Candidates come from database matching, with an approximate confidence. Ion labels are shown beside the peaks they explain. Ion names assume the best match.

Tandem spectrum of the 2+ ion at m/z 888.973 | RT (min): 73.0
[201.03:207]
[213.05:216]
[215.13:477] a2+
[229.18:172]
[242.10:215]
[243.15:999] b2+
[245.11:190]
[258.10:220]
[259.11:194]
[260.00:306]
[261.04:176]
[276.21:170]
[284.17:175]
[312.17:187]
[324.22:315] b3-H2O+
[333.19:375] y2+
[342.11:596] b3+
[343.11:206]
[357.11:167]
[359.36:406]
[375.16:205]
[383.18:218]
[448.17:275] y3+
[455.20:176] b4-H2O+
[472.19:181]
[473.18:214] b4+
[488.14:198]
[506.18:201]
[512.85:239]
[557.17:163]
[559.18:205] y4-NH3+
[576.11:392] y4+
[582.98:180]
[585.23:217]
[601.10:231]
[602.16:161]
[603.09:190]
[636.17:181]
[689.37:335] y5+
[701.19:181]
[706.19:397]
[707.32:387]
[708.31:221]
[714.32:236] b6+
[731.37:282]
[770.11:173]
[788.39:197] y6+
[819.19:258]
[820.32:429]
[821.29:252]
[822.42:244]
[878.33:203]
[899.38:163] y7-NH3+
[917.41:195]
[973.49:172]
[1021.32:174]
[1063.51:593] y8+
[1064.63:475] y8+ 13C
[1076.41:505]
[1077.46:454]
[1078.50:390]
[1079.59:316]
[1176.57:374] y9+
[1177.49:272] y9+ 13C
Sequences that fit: {"ELVMQIFQVIQDWK": 0.99}
Mods: none
Molecular formula: C83H129N19O22S
Calculated monoisotopic mass: 1775.9280 Da
Share of listed intensity explained: 38%
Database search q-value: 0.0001
Precursor neutral mass: 1775.931 Da
Residues whose order the peaks leave open: E1-L2, F7-Q8, W13-K14

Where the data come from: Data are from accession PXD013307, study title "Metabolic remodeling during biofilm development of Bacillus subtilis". The sample is from Bacillus subtilis subsp. subtilis NCIB 3610 = ATCC 6051 = DSM 10. Sample details: strain: NCIB 3610; material: pellicle biofilm cells; time: 28 h. The digest was prepared with trypsin. Precursors were fragmented using HCD. Fragment masses are of low resolution, good to about 0.5 m/z.